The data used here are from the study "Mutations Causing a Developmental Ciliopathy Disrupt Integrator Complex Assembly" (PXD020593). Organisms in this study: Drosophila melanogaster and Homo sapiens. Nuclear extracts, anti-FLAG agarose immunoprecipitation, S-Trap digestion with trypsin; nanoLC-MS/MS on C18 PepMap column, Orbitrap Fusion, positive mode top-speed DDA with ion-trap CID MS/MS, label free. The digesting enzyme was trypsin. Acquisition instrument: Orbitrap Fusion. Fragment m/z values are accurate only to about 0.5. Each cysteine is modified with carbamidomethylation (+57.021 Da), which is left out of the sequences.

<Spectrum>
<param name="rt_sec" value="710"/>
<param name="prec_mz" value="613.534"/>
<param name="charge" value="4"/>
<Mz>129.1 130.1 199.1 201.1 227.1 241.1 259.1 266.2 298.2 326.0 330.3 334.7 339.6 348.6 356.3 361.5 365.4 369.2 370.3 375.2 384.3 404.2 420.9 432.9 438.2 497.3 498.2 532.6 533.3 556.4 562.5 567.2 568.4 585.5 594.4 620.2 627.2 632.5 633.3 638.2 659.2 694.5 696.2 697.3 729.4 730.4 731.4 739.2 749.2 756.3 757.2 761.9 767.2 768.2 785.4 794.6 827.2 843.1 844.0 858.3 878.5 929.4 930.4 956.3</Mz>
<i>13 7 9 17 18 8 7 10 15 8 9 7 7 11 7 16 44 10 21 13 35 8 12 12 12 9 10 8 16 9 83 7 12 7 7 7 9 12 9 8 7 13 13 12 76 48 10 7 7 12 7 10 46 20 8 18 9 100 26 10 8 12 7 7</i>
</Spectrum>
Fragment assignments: y_3 +KEK (404.2), y_4 +E (533.3), y_6 +PV (729.4), y_6²⁺ (365.4), y_7 +E (858.3), y_8 +A (929.4), y_10²⁺ +EE (594.4), y_12²⁺ +AE (694.5), y_14²⁺ +EA (794.6), y_15²⁺ +P (843.1), y_15³⁺ (562.5), y_16²⁺ +A (878.5), b_2 +HK (266.2), b_4 +GD (438.2), b_5 +E (567.2), b_6 +E (696.2), b_6²⁺ (348.6), b_7 +A (767.2), b_7²⁺ (384.3), b_8²⁺ +P (432.9), b_9²⁺ +E (497.3), b_11²⁺ +AA (568.4), b_14²⁺ +EEE (761.9), y_1-H2O (129.1), y_2-NH3 (259.1), y_14-H2O²⁺ (785.4), b_7-H2O (749.2), b_7 iso1 (768.2), y_8 iso1 (930.4)
Best match: HKGDEEAPEAAEEEAEPVEKEK
Confidence in the match: 99%
Modifications: none
Theoretical neutral mass: 2450.1085 Da
Explained intensity: 61%
Measured neutral mass: 2450.107 Da